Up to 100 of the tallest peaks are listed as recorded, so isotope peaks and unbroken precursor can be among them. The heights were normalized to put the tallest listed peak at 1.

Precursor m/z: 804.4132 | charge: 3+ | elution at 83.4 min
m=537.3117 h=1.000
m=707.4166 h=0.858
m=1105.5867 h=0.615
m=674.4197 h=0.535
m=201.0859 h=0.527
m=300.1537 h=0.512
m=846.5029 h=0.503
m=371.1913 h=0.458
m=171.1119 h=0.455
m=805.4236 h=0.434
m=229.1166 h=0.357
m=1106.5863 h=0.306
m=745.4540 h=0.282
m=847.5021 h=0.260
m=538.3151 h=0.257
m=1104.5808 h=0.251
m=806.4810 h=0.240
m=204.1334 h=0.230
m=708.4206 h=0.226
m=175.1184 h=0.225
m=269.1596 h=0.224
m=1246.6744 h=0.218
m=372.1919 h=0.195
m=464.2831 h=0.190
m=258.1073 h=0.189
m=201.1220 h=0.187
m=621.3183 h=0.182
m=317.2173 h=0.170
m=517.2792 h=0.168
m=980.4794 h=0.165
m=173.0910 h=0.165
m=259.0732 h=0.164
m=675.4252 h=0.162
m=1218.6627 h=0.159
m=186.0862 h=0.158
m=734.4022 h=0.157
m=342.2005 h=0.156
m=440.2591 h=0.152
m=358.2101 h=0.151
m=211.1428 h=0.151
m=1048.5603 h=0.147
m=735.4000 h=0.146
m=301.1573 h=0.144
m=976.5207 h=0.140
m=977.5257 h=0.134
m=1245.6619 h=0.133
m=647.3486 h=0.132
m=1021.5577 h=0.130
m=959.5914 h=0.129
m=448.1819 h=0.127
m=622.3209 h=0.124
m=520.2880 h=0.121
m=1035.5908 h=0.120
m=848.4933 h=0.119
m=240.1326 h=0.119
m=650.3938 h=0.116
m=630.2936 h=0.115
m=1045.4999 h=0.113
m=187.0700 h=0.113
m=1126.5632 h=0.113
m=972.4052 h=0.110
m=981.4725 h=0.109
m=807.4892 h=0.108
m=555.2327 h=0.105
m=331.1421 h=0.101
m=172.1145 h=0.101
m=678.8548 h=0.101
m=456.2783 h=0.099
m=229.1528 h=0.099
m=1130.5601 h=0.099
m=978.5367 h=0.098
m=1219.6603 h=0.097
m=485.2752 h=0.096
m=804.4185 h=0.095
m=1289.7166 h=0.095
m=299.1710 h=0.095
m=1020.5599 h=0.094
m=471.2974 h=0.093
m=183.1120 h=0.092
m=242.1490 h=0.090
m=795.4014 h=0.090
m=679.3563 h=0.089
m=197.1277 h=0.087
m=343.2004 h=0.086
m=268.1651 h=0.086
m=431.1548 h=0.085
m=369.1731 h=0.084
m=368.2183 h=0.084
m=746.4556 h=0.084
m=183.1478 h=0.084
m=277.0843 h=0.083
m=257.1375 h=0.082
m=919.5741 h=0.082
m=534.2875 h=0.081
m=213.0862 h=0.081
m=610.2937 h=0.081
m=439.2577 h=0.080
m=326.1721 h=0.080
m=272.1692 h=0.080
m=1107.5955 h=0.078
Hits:
1. EM[Oxidation]ANDNKLLGQFDLVGIPPAPR (very strong)
Formula: C106H171N29O33S | Monoisotopic mass: 2410.2315 Da | Precursor error: -5.7 ppm | Matched intensity: 25% | Bonds covered: 10 of 21 | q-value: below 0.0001 | Source protein: Chaperone protein DnaK (dnaK, A0A0K2GDF1) | Location: 441-462 | Residues the ladder does not order: E1-M2, A3-L9, G10-D13, P19-A20
Assigned peaks: y5 (537.3117); y7 (707.4166); y5 iso1 (538.3151); y8 (806.4810); y7 iso1 (708.4206); y1 (175.1184); y5^2 (269.1596); b2-H2O (259.0732); y4 (440.2591); internal-GQFD (448.1819); y5-NH3 (520.2880); y6 (650.3938); b9 (1045.4999); y8 iso1 (807.4892); precursor^3 (804.4185); internal-LGQ (299.1710); internal-GIP (268.1651); b2 (277.0843); y9 (919.5741); b2-CH4SO (213.0862); y2 (272.1692)

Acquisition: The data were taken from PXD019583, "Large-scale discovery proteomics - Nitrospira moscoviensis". Sample source (organism): Nitrospira moscoviensis. The sample: run type: fraction series; strain: M-1; genome: NZ_CP011801.1; material: cells; medium: NOB mineral salts medium with nitrite; setting: membrane bioreactor, steady state; extract: soluble protein fraction, high pH reversed-phase fractionated; fraction: high pH fraction 6. Proteins were cut into peptides with trypsin. Instrument: Q Exactive.